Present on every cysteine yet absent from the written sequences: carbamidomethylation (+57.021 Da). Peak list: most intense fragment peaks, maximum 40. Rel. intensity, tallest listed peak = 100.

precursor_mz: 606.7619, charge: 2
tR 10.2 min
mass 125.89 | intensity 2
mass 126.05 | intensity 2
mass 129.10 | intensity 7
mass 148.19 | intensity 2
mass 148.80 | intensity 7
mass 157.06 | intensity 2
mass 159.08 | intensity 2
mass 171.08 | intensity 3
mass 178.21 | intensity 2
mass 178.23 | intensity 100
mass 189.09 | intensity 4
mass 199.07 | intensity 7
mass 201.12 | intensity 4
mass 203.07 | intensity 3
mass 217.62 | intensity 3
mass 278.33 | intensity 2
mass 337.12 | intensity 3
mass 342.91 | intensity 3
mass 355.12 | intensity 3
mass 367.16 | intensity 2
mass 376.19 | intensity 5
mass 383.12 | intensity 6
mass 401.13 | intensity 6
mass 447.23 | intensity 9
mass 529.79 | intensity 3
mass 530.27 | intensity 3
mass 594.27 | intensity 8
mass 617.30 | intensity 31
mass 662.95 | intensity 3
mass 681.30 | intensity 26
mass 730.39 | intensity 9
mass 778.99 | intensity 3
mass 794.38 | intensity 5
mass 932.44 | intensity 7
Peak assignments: 376.19 (y3), 447.23 (y4), 594.27 (y5), 681.30 (y6), 794.38 (y7), 530.27 (y5-CH4SO), 617.30 (y6-CH4SO), 730.39 (y7-CH4SO), 932.44 (y9-CH4SO), 199.07 (b2-H2O), 401.13 (b4-H2O), 189.09 (a2)
Putative IDs: {"ESSDISM(ox)ANSR": 0.99}
Chemical formula: C45H77N15O22S; Error: +0.3 ppm; Explained intensity: 42%; Specificity: one end was not made by the enzyme; Order not fixed by the main ion series: E1-D4, N9-R11

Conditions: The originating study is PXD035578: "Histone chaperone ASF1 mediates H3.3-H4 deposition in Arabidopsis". The sample derives from Arabidopsis thaliana. Recorded for this sample: strain: Col-0; method: IP-MS, 140 min gradient, Orbitrap. Cleavage enzyme: trypsin. Precursors were fragmented using HCD.